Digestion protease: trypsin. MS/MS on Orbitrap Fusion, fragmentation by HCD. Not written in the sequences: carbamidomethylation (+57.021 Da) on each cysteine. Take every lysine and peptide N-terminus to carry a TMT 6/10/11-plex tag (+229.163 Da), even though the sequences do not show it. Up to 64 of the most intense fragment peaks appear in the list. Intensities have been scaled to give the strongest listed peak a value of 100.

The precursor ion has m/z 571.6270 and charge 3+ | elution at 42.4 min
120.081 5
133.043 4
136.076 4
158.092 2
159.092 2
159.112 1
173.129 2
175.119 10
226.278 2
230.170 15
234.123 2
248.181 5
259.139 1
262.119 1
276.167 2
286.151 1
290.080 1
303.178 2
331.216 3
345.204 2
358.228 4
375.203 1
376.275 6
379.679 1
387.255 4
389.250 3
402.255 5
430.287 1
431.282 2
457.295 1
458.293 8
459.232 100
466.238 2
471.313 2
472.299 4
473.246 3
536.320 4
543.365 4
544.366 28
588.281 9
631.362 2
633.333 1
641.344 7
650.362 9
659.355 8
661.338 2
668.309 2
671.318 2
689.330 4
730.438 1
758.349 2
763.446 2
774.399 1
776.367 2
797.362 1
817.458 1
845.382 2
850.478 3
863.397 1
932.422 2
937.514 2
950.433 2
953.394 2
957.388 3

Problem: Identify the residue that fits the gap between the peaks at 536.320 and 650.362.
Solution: A gap of 114.042 fits asparagine (N), residue mass 114.043.

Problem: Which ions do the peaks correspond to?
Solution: immonium F 120.081; y1-NH3 158.092; y1 175.119; cleaved tag 230.170; y2-NH3 259.139; y2 276.167; b1 358.228; INF internal 375.203; y3 389.250; y4 536.320; b3 588.281; y5-NH3 633.333; y5 650.362; a4 661.338; b4-H2O 671.318; b4 689.330; b5-H2O 758.349; y6 763.446; b5 776.367; b6-H2O 845.382; y7 850.478; b6 863.397; b7-H2O 932.422; y8 937.514; b7 950.433

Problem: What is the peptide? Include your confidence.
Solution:
#1 QDDTSSSINFLTR [0.99]

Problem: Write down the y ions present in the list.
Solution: y1, y2, y3, y4, y5, y6, y7 and y8.